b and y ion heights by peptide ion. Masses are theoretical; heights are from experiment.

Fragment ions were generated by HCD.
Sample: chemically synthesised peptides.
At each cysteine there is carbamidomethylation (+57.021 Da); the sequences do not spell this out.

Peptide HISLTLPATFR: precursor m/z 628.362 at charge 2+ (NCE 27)
- 175.119 (2) = y1
- 251.150 (67) = b2
- 338.182 (5) = b3
- 451.266 (3) = b4
- 552.314 (2) = b5
- 591.325 (15) = y5
- 665.398 (4) = b6
- 704.409 (6) = y6
- 805.457 (13) = y7
- 918.541 (8) = y8
- 1005.573 (100) = y9
- 1118.657 (14) = y10

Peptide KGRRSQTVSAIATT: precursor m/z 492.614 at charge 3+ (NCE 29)
- 120.066 (22) = y1
- 221.113 (16) = y2
- 500.786 (2) = b9++
- 536.305 (37) = b10++
- 592.847 (67) = b11++
- 628.365 (100) = b12++
- 678.889 (15) = b13++

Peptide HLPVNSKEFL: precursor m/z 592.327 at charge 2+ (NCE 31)
- 132.102 (5) = y1
- 251.150 (100) = b2
- 279.170 (6) = y2
- 312.174 (2) = y5++
- 447.271 (2) = b4
- 453.246 (4) = b8++
- 467.256 (6) = y8++
- 526.780 (2) = b9++
- 536.308 (5) = y4
- 561.314 (2) = b5
- 623.340 (4) = y5
- 648.346 (3) = b6
- 737.383 (7) = y6
- 776.441 (2) = b7
- 836.451 (2) = y7
- 905.484 (2) = b8
- 933.504 (57) = y8
- 1046.588 (3) = y9

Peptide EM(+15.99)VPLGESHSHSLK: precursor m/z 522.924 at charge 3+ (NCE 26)
- 277.085 (6) = b2
- 376.154 (2) = b3
- 398.209 (5) = y7++
- 491.241 (9) = y9++
- 547.783 (6) = y10++
- 571.320 (1) = y5
- 596.309 (100) = y11++
- 645.844 (21) = y12++
- 981.475 (3) = y9

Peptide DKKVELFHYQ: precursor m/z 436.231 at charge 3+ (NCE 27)
- 147.076 (67) = y1
- 236.150 (2) = b4++
- 244.129 (8) = b2
- 297.637 (2) = y4++
- 300.671 (6) = b5++
- 310.140 (40) = y2
- 354.179 (6) = y5++
- 357.213 (9) = b6++
- 372.224 (4) = b3
- 430.747 (2) = b7++
- 447.199 (11) = y3
- 471.293 (5) = b4
- 499.277 (100) = b8++
- 532.282 (24) = y8++
- 580.809 (41) = b9++
- 594.267 (32) = y4
- 596.330 (10) = y9++
- 600.335 (6) = b5
- 707.351 (20) = y5
- 713.419 (2) = b6
- 836.394 (5) = y6
- 860.488 (7) = b7
- 935.462 (3) = y7
- 997.547 (3) = b8

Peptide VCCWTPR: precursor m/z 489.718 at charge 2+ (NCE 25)
- 175.119 (1) = y1
- 260.106 (34) = b2
- 272.172 (16) = y2
- 360.168 (6) = y5++
- 373.219 (14) = y3
- 420.137 (8) = b3
- 440.184 (58) = y6++
- 559.299 (27) = y4
- 719.329 (100) = y5
- 879.360 (22) = y6